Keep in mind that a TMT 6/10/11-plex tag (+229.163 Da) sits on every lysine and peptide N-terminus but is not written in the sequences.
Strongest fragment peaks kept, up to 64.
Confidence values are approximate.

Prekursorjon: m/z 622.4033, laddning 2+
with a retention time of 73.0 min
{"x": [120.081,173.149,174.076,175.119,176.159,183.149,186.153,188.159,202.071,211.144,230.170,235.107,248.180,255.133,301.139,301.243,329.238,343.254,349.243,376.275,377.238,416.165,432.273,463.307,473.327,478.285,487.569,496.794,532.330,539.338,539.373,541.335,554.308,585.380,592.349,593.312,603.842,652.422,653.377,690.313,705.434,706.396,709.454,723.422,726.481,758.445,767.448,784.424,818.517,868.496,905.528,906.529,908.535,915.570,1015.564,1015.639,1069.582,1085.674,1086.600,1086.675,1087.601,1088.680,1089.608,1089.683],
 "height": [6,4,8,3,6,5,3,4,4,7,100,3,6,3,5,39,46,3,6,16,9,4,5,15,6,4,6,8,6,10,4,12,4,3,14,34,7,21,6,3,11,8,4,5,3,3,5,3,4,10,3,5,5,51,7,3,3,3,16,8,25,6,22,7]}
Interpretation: VPLIESK (prob. 0.99)
Mods: only the fixed ones
Precursor error: -2.6 ppm
Intensity explained: 44%
Cleavages seen: 6 of 6
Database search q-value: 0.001
Organism: Drosophila melanogaster
Precursor neutral mass: 1242.792 Da
Residues whose order the peaks leave open: none
Peak labels: 376.28 (y1), 463.31 (y2), 592.35 (y3), 705.43 (y4), 818.52 (y5), 915.57 (y6), 329.24 (b1), 539.37 (b3), 301.24 (a1), 230.17 (whole tag)

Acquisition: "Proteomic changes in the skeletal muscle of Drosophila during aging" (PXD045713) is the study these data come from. Sample from Drosophila melanogaster. Recorded for this sample: run type: fraction series; strain: w1118; material: thorax (skeletal muscle), male; mixed conditions: age 1 week and 8 weeks; fraction: 2. Digestion of the proteins employed trypsin. For these measurements the instrument was Orbitrap Fusion and fragmentation was done by HCD.